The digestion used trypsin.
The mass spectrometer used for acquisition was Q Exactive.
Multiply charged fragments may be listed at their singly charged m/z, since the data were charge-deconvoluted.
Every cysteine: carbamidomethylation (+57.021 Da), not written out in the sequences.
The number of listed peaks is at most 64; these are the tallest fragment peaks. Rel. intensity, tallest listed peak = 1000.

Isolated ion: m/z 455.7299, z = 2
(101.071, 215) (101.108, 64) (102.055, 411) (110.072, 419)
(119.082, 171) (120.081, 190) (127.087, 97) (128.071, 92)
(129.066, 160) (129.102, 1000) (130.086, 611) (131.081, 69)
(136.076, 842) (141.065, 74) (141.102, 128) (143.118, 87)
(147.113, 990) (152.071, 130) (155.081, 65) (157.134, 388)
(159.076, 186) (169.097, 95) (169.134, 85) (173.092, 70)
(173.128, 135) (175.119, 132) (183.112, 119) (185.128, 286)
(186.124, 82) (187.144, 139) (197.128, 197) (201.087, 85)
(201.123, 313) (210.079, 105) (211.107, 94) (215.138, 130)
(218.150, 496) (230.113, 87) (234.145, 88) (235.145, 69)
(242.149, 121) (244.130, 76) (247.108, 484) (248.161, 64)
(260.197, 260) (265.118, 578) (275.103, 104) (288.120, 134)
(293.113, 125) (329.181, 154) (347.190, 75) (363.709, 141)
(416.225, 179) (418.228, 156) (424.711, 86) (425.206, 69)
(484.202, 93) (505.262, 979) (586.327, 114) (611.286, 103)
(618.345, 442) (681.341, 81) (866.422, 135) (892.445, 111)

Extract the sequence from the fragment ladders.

The precursor sits at m/z 455.7299 with charge 2+, so the neutral mass is 909.445 Da.

Start at 19.018 (water plus a proton) and follow the y series from the C-terminus:
y1 147.113: +128.095 = K
y2 218.150: +71.037 = A
y3 347.190: +129.040 = E
y4 418.228: +71.038 = A
y5 505.262: +87.034 = S
y6 618.345: +113.083 = L/I
Delta mass, final y ion to intact peptide (MH+): 292.11 = a gap that could be E + Y

Result: [gap 292.11]LSAEAK, incomplete where a mass is shown. Any L could be I.

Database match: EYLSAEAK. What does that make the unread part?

292.11 = EY (calculated 292.106)
The peptide's calculated mass is 909.444 Da.

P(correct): 99%
Marked peaks: {"129.102": "y1-18", "147.113": "y1", "505.262": "y5", "136.076": "imm(Y)", "130.086": "y1-17", "265.118": "a2", "218.150": "y2", "618.345": "y6", "102.055": "a1", "201.123": "y2-17", "159.076": "int SA", "418.228": "y4", "329.181": "y3-18", "288.120": "int SAE", "293.113": "b2", "275.103": "b2-18", "201.087": "int AE", "244.130": "y5-18^2+", "347.190": "y3", "141.065": "int SA-18", "173.092": "int AE-28", "131.081": "int SA-28", "101.108": "imm(K)"}